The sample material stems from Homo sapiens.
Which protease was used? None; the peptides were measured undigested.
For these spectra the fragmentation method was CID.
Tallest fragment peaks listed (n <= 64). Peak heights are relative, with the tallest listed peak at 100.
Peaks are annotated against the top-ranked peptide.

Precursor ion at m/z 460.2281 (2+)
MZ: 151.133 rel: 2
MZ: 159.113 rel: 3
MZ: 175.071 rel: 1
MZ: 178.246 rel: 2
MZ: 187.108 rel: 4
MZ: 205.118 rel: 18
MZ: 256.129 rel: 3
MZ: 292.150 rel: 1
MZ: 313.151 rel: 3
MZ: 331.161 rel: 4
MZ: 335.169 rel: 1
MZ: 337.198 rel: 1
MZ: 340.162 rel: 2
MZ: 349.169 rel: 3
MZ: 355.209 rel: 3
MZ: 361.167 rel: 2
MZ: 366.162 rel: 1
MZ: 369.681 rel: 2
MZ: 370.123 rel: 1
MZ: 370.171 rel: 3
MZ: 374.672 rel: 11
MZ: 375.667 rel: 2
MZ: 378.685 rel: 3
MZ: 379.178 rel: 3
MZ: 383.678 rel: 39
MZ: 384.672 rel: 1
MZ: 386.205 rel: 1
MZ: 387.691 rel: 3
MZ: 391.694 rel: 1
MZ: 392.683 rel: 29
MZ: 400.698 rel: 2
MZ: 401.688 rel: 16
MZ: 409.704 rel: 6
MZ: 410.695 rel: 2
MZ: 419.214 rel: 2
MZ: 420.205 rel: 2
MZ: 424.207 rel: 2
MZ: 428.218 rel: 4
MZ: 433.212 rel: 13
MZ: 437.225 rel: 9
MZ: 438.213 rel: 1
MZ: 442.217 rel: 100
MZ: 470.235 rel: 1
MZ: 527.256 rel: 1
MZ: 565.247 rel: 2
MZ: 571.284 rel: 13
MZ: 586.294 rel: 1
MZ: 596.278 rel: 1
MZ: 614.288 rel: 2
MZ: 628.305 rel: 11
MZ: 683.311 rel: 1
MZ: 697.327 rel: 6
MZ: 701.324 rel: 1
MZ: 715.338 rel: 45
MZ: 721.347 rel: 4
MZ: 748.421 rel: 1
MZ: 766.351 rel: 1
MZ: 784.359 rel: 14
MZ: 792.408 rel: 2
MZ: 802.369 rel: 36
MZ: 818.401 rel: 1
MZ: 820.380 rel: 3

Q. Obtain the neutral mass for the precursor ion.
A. Neutral mass = 2 × (m/z − 1.00728) = 918.442 Da.

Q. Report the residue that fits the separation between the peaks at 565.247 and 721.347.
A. The spacing of 156.100 matches arginine (R), whose residue mass is 156.101.

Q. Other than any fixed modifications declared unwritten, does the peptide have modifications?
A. No, there is none to report.

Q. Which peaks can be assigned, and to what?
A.
y2+: 205.118
y3+: 292.150
y4+: 349.169
y6+: 565.247
y7+: 721.347
y8+: 818.401
y8++: 409.704
b3+: 355.209
b5+: 571.284
b6+: 628.305
b7+: 715.338
b8+: 802.369
b8++: 401.688
y2-H2O+: 187.108
y4-H2O+: 331.161
y8-H2O++: 400.698
b3-H2O+: 337.198
b7-H2O+: 697.327
b8-H2O+: 784.359
b8-H2O++: 392.683
internal SS: 175.071
internal PRSE: 470.235
internal PRSEG: 527.256
internal PRSEGS: 614.288

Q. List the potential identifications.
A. TPRSEGSSV
P(correct): 99%

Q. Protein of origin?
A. Prothrombin (F2, P00734), residues 196 to 204.

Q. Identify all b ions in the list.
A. b3, b5, b6, b7 and b8.